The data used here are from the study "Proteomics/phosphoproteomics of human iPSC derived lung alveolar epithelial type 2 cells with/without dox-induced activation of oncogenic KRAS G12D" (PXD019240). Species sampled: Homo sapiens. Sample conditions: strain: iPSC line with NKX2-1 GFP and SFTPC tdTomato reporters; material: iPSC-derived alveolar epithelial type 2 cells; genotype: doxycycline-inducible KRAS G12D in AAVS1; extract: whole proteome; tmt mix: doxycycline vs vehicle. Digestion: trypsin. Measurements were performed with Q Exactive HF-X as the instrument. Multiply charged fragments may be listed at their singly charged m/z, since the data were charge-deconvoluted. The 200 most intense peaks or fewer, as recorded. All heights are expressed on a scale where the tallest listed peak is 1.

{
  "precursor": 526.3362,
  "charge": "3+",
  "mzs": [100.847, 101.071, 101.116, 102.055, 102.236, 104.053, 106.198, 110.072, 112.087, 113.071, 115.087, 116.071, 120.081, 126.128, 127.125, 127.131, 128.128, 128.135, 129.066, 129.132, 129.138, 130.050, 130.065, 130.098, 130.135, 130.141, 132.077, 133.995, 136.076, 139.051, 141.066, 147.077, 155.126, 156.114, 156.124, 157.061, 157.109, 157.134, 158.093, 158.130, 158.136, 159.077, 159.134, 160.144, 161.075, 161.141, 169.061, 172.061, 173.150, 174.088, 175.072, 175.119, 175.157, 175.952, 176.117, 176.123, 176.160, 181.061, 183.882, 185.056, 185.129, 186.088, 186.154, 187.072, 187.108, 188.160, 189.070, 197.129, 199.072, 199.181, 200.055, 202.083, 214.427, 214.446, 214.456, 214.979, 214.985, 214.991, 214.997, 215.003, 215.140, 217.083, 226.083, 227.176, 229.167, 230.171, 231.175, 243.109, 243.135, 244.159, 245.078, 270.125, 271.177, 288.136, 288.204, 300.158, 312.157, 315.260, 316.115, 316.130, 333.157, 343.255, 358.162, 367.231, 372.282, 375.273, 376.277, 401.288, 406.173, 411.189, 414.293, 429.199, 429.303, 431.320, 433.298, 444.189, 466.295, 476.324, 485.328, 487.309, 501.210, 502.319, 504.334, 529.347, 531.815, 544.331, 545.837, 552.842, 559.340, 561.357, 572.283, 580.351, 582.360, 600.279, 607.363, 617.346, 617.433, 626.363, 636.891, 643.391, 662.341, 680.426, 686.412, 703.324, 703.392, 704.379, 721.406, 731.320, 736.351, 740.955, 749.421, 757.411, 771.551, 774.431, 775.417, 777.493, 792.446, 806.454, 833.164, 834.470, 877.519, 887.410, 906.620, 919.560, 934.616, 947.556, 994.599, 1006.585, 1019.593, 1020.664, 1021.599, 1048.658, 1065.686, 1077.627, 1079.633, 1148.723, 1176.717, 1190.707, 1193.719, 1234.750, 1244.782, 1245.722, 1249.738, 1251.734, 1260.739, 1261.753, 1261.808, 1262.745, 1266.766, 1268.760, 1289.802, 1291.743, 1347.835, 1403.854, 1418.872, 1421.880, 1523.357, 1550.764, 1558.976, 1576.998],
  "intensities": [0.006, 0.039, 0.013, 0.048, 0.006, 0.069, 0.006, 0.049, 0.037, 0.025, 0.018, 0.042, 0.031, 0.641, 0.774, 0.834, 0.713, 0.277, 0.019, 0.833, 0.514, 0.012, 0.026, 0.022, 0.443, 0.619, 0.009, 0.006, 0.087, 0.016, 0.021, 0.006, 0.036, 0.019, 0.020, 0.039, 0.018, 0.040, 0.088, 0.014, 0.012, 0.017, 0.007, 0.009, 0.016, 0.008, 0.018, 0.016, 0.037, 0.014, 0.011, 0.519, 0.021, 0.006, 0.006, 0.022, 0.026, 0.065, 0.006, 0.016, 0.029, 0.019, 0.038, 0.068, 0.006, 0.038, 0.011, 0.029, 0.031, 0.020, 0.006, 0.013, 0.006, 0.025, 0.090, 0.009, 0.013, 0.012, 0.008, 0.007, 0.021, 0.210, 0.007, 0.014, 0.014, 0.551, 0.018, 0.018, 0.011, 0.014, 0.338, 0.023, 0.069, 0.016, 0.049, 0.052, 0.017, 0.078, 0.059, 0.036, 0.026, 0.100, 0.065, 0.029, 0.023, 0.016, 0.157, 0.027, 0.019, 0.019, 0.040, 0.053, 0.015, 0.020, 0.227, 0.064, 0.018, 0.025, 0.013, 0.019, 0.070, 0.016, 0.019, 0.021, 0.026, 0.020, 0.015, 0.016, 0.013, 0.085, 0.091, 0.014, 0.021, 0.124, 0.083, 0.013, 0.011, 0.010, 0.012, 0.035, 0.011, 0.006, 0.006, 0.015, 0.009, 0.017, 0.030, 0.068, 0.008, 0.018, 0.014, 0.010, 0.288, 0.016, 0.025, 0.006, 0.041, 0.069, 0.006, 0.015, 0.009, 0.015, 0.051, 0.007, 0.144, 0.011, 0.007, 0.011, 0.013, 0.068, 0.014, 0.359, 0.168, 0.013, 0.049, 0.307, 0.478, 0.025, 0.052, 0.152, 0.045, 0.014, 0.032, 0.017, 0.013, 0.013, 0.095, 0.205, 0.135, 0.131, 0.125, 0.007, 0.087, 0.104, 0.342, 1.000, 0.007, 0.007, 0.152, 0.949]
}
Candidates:
* [TMT6plex]-LAK[TMT6plex]YNQLLR (99%)
Elemental formula: C67[13C]8H127N17[15N]2O17
Calculated mass: 1575.9866 Da
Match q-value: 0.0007
Organism: Homo sapiens
Fragment matches: immonium Q at 101.07, immonium R-NH3 at 112.09, reporter ion at 126.13, reporter ion at 127.13, reporter ion at 127.13, reporter ion at 128.13, reporter ion at 128.14, reporter ion at 129.13, reporter ion at 129.14, reporter ion at 130.14, reporter ion at 130.14, immonium Y at 136.08, y(1)-H2O at 157.11, y(1)-NH3 at 158.09, y(1) at 175.12, cleaved tag at 230.17, cleaved tag iso1 at 231.18, y(2)-NH3 at 271.18, y(2) at 288.20, a(1) at 315.26, b(1) at 343.26, y(3) at 401.29, internal YNQ at 406.17, b(2) at 414.29, y(4) at 529.35, b(6)-NH3++ at 580.35, y(7)++ at 582.36, y(5)-NH3 at 626.36, b(7)-NH3++ at 636.89, y(5) at 643.39, b(3) at 771.55, y(6) at 806.45, a(4) at 906.62, b(4) at 934.62, a(5) at 1020.66, b(5) at 1048.66, a(6) at 1148.72, b(6) at 1176.72, y(8) at 1234.75, a(7) at 1261.81, b(7) at 1289.80, precursor at 1577.00